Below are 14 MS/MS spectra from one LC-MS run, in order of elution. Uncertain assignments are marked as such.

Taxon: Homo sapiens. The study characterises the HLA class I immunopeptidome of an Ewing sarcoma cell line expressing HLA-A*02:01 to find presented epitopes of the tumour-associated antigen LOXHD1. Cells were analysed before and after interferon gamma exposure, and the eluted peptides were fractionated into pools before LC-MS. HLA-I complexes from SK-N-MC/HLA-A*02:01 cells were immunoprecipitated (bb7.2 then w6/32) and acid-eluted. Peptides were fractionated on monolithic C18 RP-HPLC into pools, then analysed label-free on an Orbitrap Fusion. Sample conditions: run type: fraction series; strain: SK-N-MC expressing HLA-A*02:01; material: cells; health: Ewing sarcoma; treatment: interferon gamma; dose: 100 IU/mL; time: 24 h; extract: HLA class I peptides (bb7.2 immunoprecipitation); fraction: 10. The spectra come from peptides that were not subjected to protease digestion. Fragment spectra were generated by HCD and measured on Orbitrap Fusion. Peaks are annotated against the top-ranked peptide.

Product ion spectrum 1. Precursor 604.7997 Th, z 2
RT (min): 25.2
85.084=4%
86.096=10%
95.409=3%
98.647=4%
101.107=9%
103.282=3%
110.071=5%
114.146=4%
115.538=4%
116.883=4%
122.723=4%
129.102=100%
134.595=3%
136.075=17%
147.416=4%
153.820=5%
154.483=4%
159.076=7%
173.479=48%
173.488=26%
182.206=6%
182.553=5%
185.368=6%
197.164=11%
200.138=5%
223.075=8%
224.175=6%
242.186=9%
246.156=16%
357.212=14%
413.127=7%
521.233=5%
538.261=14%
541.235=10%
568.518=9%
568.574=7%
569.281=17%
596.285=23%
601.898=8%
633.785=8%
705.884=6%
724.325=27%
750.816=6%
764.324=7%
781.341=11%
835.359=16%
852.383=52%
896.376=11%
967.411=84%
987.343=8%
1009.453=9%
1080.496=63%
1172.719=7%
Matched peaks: 246.156 -> y_2; 538.261 -> y_4; 724.325 -> y_6; 852.383 -> y_7; 967.411 -> y_8; 1080.496 -> y_9; 242.186 -> b_2; 357.212 -> b_3; 521.233 -> y_4-NH3; 835.359 -> y_7-NH3; 224.175 -> b_2-H2O; 101.107 -> a_1; 596.285 -> parent-NH3^2+; 86.096 -> immonium L/I; 136.075 -> immonium Y
Potential peptides: {"KLDQGEYERA": "99%"}

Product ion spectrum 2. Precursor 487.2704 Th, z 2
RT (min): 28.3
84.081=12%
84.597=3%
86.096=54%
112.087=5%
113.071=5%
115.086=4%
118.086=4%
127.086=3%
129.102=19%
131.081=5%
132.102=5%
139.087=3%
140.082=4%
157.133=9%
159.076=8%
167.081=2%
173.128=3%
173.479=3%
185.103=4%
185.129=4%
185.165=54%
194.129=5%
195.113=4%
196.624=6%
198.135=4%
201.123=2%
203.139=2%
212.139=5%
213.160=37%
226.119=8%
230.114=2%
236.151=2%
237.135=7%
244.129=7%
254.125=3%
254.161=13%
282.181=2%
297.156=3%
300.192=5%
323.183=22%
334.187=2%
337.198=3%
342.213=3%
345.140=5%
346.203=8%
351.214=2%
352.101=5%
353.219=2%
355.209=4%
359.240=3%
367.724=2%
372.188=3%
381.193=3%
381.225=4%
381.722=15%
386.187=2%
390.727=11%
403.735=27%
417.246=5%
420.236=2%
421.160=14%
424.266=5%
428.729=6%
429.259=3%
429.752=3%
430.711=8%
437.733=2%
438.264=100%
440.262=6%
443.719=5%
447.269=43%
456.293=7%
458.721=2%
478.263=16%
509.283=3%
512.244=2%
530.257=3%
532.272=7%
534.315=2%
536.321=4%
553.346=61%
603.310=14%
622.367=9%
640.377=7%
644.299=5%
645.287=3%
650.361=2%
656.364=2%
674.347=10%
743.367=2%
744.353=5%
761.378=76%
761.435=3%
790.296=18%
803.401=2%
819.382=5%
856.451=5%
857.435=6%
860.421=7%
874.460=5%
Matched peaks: 118.086 -> y_1; 417.246 -> y_4; 532.272 -> y_5; 603.310 -> y_6; 674.347 -> y_7; 761.378 -> y_8; 381.193 -> y_8^2+; 874.460 -> y_9; 437.733 -> y_9^2+; 213.160 -> b_2; 300.192 -> b_3; 856.451 -> b_9; 428.729 -> b_9^2+; 743.367 -> y_8-H2O; 744.353 -> y_8-NH3; 372.188 -> y_8-H2O^2+; 857.435 -> y_9-NH3; 282.181 -> b_3-H2O; 353.219 -> b_4-H2O; 185.165 -> a_2; 478.263 -> parent-H2O^2+; 230.114 -> int(SAA); 345.140 -> int(SAAD); 84.081 -> immonium K-NH3; 86.096 -> immonium L/I
Potential peptides: {"VLSAADKGNV": "98%"}

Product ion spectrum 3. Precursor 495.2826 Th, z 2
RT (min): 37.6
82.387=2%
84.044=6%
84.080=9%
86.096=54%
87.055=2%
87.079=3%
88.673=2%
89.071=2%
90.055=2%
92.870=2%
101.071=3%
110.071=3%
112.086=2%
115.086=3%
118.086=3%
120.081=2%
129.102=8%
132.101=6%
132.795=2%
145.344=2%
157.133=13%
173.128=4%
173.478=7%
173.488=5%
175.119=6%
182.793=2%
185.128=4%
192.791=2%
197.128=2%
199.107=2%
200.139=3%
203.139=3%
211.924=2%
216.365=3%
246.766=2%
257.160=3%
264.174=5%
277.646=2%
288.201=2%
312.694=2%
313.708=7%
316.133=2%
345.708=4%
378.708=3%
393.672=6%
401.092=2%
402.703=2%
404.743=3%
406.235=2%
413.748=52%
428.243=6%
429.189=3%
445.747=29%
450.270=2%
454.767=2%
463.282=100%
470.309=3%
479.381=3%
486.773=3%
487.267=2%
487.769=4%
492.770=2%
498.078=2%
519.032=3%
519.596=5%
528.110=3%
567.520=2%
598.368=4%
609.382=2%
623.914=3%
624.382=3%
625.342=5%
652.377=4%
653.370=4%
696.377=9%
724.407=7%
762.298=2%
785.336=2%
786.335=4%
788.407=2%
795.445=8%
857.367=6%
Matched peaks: none
Potential peptides: unassigned

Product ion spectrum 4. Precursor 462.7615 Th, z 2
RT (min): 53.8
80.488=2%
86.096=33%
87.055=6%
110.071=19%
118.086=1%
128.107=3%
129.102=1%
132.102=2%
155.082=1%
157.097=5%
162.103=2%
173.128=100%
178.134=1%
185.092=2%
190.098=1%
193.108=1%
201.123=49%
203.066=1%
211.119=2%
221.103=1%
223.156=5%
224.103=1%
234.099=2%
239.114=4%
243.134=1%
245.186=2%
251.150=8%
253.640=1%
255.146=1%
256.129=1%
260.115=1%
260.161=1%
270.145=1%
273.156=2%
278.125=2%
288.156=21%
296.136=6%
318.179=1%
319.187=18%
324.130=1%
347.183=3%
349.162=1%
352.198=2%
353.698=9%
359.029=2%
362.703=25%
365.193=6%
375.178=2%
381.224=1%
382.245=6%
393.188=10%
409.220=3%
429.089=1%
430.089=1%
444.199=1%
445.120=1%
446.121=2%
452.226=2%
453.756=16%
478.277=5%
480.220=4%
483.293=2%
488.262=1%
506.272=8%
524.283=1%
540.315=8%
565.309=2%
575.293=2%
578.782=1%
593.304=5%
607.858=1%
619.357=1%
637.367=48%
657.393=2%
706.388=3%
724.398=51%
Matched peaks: 132.102 -> y_1; 245.186 -> y_2; 382.245 -> y_3; 483.293 -> y_4; 540.315 -> y_5; 637.367 -> y_6; 319.187 -> y_6^2+; 724.398 -> y_7; 362.703 -> y_7^2+; 201.123 -> b_2; 288.156 -> b_3; 619.357 -> y_6-H2O; 706.388 -> y_7-H2O; 353.698 -> y_7-H2O^2+; 270.145 -> b_3-H2O; 173.128 -> a_2; 260.161 -> a_3; 453.756 -> parent-H2O^2+; 155.082 -> int(PG); 157.097 -> int(SP-CO); 185.092 -> int(SP); 211.119 -> int(TH-CO); 221.103 -> int(TH-H2O); 223.156 -> int(HL-CO); 239.114 -> int(TH); 251.150 -> int(HL); 256.129 -> int(PGT); 278.125 -> int(GTH-H2O); 296.136 -> int(GTH); 352.198 -> int(THL); 393.188 -> int(PGTH); 409.220 -> int(GTHL); 506.272 -> int(PGTHL); 86.096 -> immonium L/I; 110.071 -> immonium H
Potential peptides: {"SLSPGTHLL": "98%"}

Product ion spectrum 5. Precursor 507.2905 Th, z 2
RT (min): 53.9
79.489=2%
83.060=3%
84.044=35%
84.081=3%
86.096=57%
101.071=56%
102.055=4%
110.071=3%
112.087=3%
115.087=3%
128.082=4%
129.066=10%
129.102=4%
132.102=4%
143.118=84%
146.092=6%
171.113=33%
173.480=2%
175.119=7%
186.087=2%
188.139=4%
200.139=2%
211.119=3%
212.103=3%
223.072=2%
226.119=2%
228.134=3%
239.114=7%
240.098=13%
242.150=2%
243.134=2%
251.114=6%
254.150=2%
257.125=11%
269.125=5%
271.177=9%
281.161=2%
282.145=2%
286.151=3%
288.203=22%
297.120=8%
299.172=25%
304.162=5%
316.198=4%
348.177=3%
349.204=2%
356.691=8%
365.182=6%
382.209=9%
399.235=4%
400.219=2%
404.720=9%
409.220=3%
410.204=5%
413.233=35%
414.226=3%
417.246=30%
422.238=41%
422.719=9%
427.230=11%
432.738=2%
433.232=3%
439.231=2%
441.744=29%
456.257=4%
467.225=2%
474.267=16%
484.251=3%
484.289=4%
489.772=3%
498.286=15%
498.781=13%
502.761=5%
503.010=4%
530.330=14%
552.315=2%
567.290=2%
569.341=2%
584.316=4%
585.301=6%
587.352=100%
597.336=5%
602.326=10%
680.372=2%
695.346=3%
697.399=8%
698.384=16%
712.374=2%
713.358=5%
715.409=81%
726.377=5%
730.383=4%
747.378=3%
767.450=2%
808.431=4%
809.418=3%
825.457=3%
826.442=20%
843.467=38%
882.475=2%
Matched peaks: 132.102 -> y_1; 288.203 -> y_2; 417.246 -> y_3; 530.330 -> y_4; 587.352 -> y_5; 715.409 -> y_6; 843.467 -> y_7; 422.238 -> y_7^2+; 171.113 -> b_2; 299.172 -> b_3; 427.230 -> b_4; 484.251 -> b_5; 597.336 -> b_6; 726.377 -> b_7; 882.475 -> b_8; 441.744 -> b_8^2+; 399.235 -> y_3-H2O; 400.219 -> y_3-NH3; 569.341 -> y_5-H2O; 697.399 -> y_6-H2O; 698.384 -> y_6-NH3; 349.204 -> y_6-H2O^2+; 825.457 -> y_7-H2O; 826.442 -> y_7-NH3; 413.233 -> y_7-H2O^2+; 281.161 -> b_3-H2O; 282.145 -> b_3-NH3; 409.220 -> b_4-H2O; 410.204 -> b_4-NH3; 467.225 -> b_5-NH3; 432.738 -> b_8-H2O^2+; 433.232 -> b_8-NH3^2+; 143.118 -> a_2; 271.177 -> a_3; 456.257 -> a_5; 498.286 -> parent-H2O^2+; 498.781 -> parent-NH3^2+; 186.087 -> int(QG); 242.150 -> int(LQ); 243.134 -> int(LE); 257.125 -> int(QQ); 286.151 -> int(ER); 84.044 -> immonium E-H2O; 86.096 -> immonium L/I; 101.071 -> immonium Q; 102.055 -> immonium E; 112.087 -> immonium R-NH3
Potential peptides: {"GLQQGLERL": "99%"}

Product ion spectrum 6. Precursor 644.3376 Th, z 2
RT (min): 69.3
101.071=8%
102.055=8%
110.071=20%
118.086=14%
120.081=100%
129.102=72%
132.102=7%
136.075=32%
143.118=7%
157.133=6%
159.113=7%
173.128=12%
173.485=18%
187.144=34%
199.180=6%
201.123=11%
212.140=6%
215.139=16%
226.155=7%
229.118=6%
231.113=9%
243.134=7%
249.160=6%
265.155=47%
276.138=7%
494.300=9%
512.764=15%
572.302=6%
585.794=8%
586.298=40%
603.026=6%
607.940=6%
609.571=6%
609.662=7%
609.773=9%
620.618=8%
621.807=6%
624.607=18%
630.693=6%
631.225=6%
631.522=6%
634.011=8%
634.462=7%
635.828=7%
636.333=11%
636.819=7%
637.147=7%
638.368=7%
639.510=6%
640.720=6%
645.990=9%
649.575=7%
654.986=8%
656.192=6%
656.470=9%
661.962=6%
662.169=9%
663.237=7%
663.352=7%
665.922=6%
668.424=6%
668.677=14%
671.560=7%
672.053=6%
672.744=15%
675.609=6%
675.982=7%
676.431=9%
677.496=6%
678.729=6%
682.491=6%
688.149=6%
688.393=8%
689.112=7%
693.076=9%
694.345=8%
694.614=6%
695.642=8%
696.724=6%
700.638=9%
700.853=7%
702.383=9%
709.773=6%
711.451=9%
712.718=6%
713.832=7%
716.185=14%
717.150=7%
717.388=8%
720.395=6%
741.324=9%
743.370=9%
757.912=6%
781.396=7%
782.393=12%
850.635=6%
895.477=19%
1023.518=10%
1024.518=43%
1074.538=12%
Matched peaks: none
Potential peptides: none found

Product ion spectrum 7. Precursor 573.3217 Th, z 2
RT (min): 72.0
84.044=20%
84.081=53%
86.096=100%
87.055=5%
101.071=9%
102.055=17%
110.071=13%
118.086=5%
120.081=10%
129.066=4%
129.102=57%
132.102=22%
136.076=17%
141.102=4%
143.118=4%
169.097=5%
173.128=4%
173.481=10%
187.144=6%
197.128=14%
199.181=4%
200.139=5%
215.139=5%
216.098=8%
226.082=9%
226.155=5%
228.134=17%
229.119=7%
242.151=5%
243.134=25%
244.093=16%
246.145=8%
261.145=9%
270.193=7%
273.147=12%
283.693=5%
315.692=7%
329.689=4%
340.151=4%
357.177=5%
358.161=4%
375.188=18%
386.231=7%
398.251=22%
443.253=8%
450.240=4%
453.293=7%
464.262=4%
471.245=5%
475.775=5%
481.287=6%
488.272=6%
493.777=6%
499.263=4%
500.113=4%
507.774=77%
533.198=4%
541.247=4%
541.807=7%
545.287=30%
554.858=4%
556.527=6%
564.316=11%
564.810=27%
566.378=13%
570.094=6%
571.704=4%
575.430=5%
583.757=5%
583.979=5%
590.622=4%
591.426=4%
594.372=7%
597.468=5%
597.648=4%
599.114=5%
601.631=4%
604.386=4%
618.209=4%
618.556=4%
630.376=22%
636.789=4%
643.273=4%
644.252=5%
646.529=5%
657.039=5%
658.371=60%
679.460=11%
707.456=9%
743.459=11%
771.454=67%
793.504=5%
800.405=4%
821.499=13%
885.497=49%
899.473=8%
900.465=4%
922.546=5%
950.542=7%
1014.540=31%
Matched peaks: 132.102 -> y_1; 261.145 -> y_2; 375.188 -> y_3; 488.272 -> y_4; 270.193 -> b_2; 398.251 -> b_3; 545.287 -> b_4; 273.147 -> b_4^2+; 658.371 -> b_5; 329.689 -> b_5^2+; 771.454 -> b_6; 386.231 -> b_6^2+; 885.497 -> b_7; 443.253 -> b_7^2+; 1014.540 -> b_8; 507.774 -> b_8^2+; 243.134 -> y_2-H2O; 357.177 -> y_3-H2O; 358.161 -> y_3-NH3; 471.245 -> y_4-NH3; 481.287 -> b_4-CH4SO; 594.372 -> b_5-CH4SO; 707.456 -> b_6-CH4SO; 821.499 -> b_7-CH4SO; 950.542 -> b_8-CH4SO; 499.263 -> b_8-NH3^2+; 630.376 -> a_5; 743.459 -> a_6; 564.316 -> parent-H2O^2+; 564.810 -> parent-NH3^2+; 200.139 -> int(LN-CO); 216.098 -> int(NE-CO); 226.082 -> int(NE-H2O); 228.134 -> int(LN); 242.151 -> int(LQ); 244.093 -> int(NE); 84.044 -> immonium E-H2O; 86.096 -> immonium L/I; 87.055 -> immonium N; 101.071 -> immonium Q; 102.055 -> immonium E
Potential peptides: {"RLQM[+15.9949]ILNEI": "98%"}

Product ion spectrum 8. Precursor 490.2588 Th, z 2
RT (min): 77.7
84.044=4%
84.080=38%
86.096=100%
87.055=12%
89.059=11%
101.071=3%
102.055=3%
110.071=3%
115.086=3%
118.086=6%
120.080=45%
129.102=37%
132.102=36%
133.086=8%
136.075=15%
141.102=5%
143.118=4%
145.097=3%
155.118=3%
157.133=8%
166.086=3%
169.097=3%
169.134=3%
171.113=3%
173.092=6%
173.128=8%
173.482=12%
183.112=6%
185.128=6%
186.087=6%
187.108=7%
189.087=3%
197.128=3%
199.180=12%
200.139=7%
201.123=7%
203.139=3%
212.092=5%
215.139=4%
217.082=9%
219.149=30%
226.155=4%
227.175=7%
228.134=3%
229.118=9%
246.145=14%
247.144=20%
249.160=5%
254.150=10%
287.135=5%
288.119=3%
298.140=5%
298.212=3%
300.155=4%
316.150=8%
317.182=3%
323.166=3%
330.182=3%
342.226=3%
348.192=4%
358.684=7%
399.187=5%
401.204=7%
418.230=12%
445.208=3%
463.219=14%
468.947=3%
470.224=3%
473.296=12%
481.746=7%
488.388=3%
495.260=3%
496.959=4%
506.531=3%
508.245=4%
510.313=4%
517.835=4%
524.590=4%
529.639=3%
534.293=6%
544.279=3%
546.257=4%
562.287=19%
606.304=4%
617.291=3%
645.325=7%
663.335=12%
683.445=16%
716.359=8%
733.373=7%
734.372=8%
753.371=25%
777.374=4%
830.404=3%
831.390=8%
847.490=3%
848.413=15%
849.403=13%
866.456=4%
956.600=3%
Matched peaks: 132.102 -> y_1; 246.145 -> y_2; 317.182 -> y_3; 418.230 -> y_4; 733.373 -> y_7; 247.144 -> b_2; 348.192 -> b_3; 463.219 -> b_4; 562.287 -> b_5; 663.335 -> b_6; 734.372 -> b_7; 848.413 -> b_8; 228.134 -> y_2-H2O; 229.118 -> y_2-NH3; 300.155 -> y_3-NH3; 401.204 -> y_4-NH3; 330.182 -> b_3-H2O; 445.208 -> b_4-H2O; 544.279 -> b_5-H2O; 645.325 -> b_6-H2O; 716.359 -> b_7-H2O; 830.404 -> b_8-H2O; 831.390 -> b_8-NH3; 219.149 -> a_2; 534.293 -> a_5; 481.746 -> parent-NH3^2+; 145.097 -> int(TA-CO); 173.092 -> int(TA); 173.128 -> int(VT-CO); 183.112 -> int(VT-H2O); 186.087 -> int(AN); 189.087 -> int(TD-CO); 201.123 -> int(VT); 217.082 -> int(TD); 287.135 -> int(TAN); 298.140 -> int(VTD-H2O); 316.150 -> int(VTD); 86.096 -> immonium L/I; 87.055 -> immonium N; 120.080 -> immonium F
Potential peptides: {"FVTDVTANL": "98%"}

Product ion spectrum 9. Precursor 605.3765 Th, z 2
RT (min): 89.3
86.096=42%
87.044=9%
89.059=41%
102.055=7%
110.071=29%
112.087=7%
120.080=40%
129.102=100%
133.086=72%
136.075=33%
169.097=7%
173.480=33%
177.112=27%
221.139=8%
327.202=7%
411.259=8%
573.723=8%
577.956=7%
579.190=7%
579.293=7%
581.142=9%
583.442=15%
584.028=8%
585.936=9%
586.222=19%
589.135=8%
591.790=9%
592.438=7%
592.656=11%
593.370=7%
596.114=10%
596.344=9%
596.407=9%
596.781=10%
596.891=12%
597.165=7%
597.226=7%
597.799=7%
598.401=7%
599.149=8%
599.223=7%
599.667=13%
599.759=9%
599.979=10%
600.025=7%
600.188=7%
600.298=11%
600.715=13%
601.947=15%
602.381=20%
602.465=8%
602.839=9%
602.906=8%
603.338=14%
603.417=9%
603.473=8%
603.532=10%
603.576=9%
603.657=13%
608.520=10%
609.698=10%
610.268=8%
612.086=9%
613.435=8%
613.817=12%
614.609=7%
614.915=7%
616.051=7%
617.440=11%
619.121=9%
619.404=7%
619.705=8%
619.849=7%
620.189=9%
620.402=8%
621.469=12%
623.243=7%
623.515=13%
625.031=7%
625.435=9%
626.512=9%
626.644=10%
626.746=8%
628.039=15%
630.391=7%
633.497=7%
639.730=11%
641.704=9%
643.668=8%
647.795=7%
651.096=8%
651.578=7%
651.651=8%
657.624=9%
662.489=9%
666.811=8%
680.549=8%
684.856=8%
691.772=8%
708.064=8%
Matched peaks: none
Potential peptides: no confident match

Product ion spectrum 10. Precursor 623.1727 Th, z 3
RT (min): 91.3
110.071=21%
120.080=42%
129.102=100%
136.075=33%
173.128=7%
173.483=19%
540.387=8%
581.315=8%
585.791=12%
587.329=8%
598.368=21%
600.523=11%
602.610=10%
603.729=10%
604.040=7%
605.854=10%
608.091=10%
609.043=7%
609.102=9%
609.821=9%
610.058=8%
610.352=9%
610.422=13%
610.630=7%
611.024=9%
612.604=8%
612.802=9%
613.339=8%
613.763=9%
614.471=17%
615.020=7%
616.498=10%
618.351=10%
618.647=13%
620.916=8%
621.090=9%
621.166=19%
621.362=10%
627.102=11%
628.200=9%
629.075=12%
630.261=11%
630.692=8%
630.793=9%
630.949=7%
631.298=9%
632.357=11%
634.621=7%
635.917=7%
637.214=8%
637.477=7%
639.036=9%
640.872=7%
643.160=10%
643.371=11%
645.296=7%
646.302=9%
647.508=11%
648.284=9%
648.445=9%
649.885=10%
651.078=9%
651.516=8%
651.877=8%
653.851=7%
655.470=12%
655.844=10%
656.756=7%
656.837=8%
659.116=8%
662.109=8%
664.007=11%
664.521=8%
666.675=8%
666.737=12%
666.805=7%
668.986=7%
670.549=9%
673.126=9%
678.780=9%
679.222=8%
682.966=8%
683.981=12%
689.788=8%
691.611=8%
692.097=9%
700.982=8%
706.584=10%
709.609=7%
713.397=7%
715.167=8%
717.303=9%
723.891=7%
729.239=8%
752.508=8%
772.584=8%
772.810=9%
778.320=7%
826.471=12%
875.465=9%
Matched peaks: none
Potential peptides: no peptide assigned

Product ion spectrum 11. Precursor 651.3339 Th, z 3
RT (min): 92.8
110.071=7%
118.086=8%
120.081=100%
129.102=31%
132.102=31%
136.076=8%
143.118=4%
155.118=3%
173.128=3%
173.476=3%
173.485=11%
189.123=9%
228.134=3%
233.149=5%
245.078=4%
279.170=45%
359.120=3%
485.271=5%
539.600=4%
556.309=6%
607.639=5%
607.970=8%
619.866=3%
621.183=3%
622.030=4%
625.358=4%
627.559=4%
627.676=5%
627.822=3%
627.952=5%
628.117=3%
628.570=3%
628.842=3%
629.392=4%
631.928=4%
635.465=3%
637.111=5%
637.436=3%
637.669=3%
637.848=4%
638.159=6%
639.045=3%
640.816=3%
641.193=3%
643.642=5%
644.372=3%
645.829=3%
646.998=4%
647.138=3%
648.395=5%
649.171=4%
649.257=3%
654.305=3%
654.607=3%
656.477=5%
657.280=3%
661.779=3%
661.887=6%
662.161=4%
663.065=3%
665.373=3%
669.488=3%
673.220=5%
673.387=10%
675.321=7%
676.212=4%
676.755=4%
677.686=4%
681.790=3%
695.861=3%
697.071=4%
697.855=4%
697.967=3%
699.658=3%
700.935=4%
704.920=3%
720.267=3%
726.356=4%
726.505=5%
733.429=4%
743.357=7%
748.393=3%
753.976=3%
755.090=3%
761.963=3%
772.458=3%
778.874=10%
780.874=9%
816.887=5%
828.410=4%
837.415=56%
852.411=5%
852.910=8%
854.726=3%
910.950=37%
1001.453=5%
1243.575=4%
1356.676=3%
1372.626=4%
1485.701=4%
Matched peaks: none
Potential peptides: not identified

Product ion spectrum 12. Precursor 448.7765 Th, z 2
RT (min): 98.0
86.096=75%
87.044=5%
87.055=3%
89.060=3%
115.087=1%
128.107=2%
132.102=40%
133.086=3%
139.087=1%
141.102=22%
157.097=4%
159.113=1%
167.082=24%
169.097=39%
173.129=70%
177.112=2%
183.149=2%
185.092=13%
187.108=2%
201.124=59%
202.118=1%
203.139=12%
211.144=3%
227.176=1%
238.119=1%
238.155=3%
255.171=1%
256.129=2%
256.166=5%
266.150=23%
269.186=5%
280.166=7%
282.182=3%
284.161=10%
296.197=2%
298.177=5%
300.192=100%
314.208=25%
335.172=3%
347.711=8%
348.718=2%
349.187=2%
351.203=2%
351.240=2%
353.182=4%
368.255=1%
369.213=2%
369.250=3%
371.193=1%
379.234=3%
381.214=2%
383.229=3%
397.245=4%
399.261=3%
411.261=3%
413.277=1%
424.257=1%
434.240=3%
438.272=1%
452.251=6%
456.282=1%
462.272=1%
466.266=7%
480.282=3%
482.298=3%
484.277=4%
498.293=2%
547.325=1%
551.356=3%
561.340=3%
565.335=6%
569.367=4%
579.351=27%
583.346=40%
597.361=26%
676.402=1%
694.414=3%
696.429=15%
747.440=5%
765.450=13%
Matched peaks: 132.102 -> y_1; 203.139 -> y_2; 413.277 -> y_4; 187.108 -> b_2; 300.192 -> b_3; 397.245 -> b_4; 484.277 -> b_5; 597.361 -> b_6; 694.414 -> b_7; 765.450 -> b_8; 482.298 -> y_5-H2O; 169.097 -> b_2-H2O; 282.182 -> b_3-H2O; 379.234 -> b_4-H2O; 466.266 -> b_5-H2O; 579.351 -> b_6-H2O; 676.402 -> b_7-H2O; 747.440 -> b_8-H2O; 159.113 -> a_2; 369.250 -> a_4; 456.282 -> a_5; 569.367 -> a_6; 157.097 -> int(PS-CO); 167.082 -> int(PS-H2O); 173.129 -> int(SL-CO); 183.149 -> int(LP-CO); 185.092 -> int(PS); 201.124 -> int(SL); 211.144 -> int(LP); 280.166 -> int(LPS-H2O); 298.177 -> int(LPS); 369.213 -> int(SLPA); 411.261 -> int(LPSL); 86.096 -> immonium L/I
Potential peptides: {"SVLPSLPAI": "75%", "SLVSIPPAL": "20%"}

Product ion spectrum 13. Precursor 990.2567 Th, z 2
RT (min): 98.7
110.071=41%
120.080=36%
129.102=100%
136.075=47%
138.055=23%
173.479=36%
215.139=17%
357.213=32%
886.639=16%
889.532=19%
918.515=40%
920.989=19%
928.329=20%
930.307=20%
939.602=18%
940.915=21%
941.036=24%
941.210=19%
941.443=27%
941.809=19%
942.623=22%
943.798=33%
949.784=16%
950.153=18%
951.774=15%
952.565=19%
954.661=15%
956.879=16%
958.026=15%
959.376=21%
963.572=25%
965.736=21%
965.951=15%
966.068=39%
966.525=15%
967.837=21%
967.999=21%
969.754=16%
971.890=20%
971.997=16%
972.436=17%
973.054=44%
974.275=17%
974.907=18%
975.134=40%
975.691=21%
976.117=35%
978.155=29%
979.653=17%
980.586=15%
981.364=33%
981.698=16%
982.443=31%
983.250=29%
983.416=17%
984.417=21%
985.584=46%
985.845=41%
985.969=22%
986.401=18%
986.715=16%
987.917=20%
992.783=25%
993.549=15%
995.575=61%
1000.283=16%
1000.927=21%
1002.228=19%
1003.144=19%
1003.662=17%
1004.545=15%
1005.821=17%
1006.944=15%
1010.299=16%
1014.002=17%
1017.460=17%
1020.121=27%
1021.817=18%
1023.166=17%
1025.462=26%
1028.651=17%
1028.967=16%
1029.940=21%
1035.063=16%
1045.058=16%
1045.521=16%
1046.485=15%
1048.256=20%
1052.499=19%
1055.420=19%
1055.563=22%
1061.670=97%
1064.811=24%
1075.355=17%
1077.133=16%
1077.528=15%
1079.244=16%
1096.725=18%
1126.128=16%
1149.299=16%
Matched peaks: none
Potential peptides: not identified

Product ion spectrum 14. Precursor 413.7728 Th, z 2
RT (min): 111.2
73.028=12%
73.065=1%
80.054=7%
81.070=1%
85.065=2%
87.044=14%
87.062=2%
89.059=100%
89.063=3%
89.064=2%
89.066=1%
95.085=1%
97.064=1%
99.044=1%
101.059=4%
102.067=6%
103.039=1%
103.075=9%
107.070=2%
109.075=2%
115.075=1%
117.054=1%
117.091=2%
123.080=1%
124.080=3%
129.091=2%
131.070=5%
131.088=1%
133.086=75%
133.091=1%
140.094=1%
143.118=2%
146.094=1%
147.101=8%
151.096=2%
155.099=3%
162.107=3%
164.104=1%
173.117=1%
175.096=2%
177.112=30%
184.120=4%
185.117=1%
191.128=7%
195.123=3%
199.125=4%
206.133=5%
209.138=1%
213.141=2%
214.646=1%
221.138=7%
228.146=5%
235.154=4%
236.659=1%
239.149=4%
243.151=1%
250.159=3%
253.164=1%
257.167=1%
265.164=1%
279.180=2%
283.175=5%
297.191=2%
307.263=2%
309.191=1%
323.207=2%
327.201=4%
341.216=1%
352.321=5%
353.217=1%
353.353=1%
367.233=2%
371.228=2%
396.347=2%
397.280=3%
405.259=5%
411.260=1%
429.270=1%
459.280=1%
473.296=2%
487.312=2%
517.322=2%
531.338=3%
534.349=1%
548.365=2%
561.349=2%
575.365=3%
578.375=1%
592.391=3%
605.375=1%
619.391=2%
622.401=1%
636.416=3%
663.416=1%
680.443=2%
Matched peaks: none
Potential peptides: unassigned